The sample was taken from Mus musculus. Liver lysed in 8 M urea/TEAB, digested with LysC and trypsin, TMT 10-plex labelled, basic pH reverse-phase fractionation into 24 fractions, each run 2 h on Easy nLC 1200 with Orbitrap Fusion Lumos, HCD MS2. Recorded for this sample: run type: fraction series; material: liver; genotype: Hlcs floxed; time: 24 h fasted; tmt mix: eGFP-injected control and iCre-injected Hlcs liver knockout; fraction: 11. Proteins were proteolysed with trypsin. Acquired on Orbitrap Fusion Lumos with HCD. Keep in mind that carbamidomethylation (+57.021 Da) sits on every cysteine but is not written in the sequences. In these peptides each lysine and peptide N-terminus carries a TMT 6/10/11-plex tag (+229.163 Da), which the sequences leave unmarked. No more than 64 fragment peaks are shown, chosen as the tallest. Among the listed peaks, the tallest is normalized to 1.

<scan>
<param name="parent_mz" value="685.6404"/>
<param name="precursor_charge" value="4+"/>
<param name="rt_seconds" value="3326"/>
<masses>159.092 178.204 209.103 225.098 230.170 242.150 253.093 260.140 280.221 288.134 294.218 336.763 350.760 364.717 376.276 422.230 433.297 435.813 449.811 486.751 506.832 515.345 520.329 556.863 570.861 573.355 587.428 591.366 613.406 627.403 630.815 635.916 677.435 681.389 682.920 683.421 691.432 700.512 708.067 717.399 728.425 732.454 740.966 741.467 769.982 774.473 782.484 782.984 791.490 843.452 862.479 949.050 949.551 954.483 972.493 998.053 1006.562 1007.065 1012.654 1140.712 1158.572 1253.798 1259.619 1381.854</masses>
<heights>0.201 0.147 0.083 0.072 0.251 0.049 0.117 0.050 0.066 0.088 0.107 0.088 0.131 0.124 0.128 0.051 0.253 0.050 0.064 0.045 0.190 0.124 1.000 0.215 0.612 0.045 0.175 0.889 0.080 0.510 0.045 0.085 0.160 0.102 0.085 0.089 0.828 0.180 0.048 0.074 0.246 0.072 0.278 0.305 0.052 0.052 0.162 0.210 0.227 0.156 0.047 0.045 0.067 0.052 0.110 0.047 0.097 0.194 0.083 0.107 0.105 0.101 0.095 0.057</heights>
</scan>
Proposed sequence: KLPTNQLQVTWEDHASGK
Confidence: secure, 99%
PTMs: only the fixed ones | Elemental formula: C114[13C]12H202N29[15N]3O35 | Error: +0.0 ppm | Matched intensity: 88% | Backbone bonds with an ion: 16 of 17 | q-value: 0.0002 | From protein: Thioredoxin reductase 2, mitochondrial (Txnrd2, Q9JLT4) | Protein positions: 286-303 | Measured neutral mass: 2738.532 Da | Residues whose order the peaks leave open: P3-T4
Annotated peaks:
y1	376.276
y2	433.297
y3	520.329
y4	591.366
y5	728.425
y5²⁺	364.717
y6	843.452
y6²⁺	422.230
y7	972.493
y7²⁺	486.751
y8	1158.572
y9	1259.619
b1	587.428
b1²⁺	294.218
b2	700.512
b2²⁺	350.760
b4²⁺	449.811
b5	1012.654
b5²⁺	506.832
b6	1140.712
b6²⁺	570.861
b7	1253.798
b7²⁺	627.403
b8	1381.854
b8²⁺	691.432
b9²⁺	740.966
b10²⁺	791.490
b12²⁺	949.050
b13²⁺	1006.562
y4-H2O	573.355
y7-H2O	954.483
b8-NH3²⁺	682.920
b9-NH3²⁺	732.454
b10-H2O²⁺	782.484
b10-NH3²⁺	782.984
b13-NH3²⁺	998.053
precursor-NH3⁴⁺	681.389
internal HA	209.103
internal DH-CO	225.098
internal QL	242.150
internal DH	253.093
internal TW-CO	260.140
internal TW	288.134
imm(W)	159.092
cleaved tag	230.170
b8-NH3²⁺ iso1	683.421
b9²⁺ iso1	741.467
b12²⁺ iso1	949.551
b13²⁺ iso1	1007.065